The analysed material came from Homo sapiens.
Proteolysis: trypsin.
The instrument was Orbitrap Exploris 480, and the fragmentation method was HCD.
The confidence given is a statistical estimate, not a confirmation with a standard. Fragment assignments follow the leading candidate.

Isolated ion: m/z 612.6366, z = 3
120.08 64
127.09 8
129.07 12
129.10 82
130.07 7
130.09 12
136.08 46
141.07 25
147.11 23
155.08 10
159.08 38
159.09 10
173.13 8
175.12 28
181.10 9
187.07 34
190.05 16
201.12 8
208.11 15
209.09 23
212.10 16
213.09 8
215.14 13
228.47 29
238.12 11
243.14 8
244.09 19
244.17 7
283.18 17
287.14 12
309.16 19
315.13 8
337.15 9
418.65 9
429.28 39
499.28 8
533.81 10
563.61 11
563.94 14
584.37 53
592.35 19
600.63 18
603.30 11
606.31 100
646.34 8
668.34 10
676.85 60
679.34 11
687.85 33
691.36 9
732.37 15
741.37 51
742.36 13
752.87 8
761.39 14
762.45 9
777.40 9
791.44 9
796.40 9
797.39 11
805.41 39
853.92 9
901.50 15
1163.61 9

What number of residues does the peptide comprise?
18 residues long.

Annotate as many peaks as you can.
147.11 (y(1) +K), 429.28 (y(4) +PGK), 592.35 (y(5) +Y), 762.45 (y(7) +GI), 1163.61 (y(11)), 687.85 (y(13)^2 +PN), 761.39 (y(14)^2 +F), 187.07 (b(2) +GE), 244.09 (b(3) +G), 315.13 (b(4) +A), 129.10 (y(1)-H2O), 130.09 (y(1)-NH3), 679.34 (y(13)-NH3^2), 752.87 (y(14)-NH3^2), 159.08 (a(2)), 287.14 (a(4)), 283.18 (internal-PGK), 120.08 (imm. F), 136.08 (imm. Y)

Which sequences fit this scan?
GEGAFPNGTDQGIYPGKK, 99%

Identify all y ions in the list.
y1, y4, y5, y7, y11, y13 and y14.

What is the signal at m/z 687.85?
The signal at m/z 687.85 corresponds to y(13)^2, namely the last 13 residues (PNGTDQGIYPGKK), charge 2+.

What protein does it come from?
Zinc finger protein 90 homolog (ZFP90, Q8TF47), residues 235 to 252.

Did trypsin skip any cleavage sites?
1 left uncut: after K17.